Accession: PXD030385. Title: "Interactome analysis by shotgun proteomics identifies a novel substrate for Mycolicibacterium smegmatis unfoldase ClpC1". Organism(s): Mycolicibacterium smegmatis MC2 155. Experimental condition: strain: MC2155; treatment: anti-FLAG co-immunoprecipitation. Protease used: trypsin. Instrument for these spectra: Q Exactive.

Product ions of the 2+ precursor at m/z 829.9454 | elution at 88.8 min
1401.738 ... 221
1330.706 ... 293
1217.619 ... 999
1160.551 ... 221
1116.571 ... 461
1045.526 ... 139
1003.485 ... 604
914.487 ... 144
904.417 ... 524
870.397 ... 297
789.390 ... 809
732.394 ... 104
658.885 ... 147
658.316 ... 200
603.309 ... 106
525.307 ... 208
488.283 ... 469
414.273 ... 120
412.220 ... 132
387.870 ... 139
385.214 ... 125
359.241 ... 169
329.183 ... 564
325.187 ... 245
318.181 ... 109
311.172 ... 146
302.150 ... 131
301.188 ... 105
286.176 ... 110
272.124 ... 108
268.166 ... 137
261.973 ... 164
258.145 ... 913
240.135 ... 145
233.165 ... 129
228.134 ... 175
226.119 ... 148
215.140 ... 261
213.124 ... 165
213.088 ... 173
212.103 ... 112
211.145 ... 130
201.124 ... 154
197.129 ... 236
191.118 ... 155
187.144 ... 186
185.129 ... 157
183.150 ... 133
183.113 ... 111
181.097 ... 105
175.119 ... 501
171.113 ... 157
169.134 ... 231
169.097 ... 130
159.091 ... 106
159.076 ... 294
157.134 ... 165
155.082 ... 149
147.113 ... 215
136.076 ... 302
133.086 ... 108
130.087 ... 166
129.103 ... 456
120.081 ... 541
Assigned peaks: 157.134 = internal AI-CO, 159.076 = b2, 159.091 = W immonium, 171.113 = internal VA, 175.119 = y1, 185.129 = internal AI, 187.144 = internal IT-CO, 197.129 = internal IT-H2O, 215.140 = internal IT, 228.134 = internal GVA, 240.135 = b3-H2O, 258.145 = b3, 268.166 = internal AIT-H2O, 286.176 = internal AIT, 301.188 = a4, 311.172 = b4-H2O, 329.183 = b4, 359.241 = y3, 488.283 = y4, 525.307 = b6-H2O, 603.309 = y5, 789.390 = y6, 904.417 = y7, 1003.485 = y8, 1116.571 = y9, 1217.619 = y10, 1330.706 = y11, 1401.738 = y12
Candidate peptides:
  TGVAITLVDWDELAR (0.99)
Monoisotopic mass: 1657.8675 Da | Precursor error: +5.2 ppm | Intensity explained: 59% | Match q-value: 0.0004 | Order taken from the database: T1-G2, L13-A14